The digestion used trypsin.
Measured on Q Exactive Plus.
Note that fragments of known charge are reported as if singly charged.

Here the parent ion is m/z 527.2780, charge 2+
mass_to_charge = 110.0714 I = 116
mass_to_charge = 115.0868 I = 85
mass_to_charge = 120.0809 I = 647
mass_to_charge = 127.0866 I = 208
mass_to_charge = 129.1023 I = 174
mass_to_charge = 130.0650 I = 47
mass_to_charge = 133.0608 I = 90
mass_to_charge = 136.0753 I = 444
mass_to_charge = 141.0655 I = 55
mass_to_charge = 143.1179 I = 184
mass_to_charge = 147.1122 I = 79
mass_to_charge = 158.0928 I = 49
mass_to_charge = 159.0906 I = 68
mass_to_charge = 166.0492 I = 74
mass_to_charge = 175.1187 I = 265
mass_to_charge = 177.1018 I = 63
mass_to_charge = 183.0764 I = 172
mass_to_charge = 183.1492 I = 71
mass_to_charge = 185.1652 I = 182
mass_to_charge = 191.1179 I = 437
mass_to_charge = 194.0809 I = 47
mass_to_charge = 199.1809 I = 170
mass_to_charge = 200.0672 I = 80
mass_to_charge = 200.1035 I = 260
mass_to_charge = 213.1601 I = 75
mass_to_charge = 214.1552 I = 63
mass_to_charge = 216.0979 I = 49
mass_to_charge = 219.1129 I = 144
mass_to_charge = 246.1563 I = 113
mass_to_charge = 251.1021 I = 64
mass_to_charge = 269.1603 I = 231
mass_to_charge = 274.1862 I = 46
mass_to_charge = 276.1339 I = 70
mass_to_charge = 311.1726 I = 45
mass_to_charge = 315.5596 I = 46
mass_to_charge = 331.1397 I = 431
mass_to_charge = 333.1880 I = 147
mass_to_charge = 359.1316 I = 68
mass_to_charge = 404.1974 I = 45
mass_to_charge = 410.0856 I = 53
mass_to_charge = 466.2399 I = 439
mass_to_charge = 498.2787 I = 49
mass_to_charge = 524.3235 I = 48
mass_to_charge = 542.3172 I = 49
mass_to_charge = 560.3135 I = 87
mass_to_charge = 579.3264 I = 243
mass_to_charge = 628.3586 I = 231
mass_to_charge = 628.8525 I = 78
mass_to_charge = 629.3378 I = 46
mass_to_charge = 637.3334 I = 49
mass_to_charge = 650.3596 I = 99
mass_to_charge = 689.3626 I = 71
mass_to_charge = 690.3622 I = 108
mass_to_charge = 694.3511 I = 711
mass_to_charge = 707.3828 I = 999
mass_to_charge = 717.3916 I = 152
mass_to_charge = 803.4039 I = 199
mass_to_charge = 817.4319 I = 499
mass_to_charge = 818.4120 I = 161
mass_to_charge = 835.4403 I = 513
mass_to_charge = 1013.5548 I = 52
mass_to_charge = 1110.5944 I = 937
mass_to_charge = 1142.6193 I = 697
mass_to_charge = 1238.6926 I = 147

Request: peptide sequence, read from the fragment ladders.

Precursor neutral mass is 1052.541 Da (m/z 527.2780, charge state 2+).

Series: y; read from: C-terminus; start: water plus a proton (19.018):
y1 175.1187: +156.1009 = R
y2 246.1563: +71.0376 = A
y4 466.2399: +220.0836 = a gap, perhaps G + Y
y5 579.3264: +113.0865 = L/I
y6 650.3596: +71.0332 = A
y7 707.3828: +57.0232 = G
y8 835.4403: +128.0575 = Q
Whole peptide (MH+) minus the last y ion: 218.11 = a gap, perhaps A + F

b ladder from the N-terminus, baseline proton = 1.007:
b2 219.1129: +218.1056 = a gap, perhaps A + F
b4 404.1974: +185.0845 = a gap, perhaps A + N, or G + Q

Putting the steps together: [gap 218.1056]QGAL[gap 220.0836]AR. This is not a full sequence. Any L could be I.

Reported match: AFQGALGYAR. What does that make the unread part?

- AF: calculated 218.106, observed 218.1056
- GY: calculated 220.085, observed 220.0836
The whole peptide comes to 1052.540 Da, against 1052.541 measured.

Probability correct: 99%
Annotated peaks:
175.12	y1
246.16	y2
466.24	y4
579.33	y5
650.36	y6
707.38	y7
835.44	y8
219.11	b2
404.20	b4
158.09	y1-NH3
690.36	y7-NH3
818.41	y8-NH3
191.12	a2
120.08	immonium F
136.08	immonium Y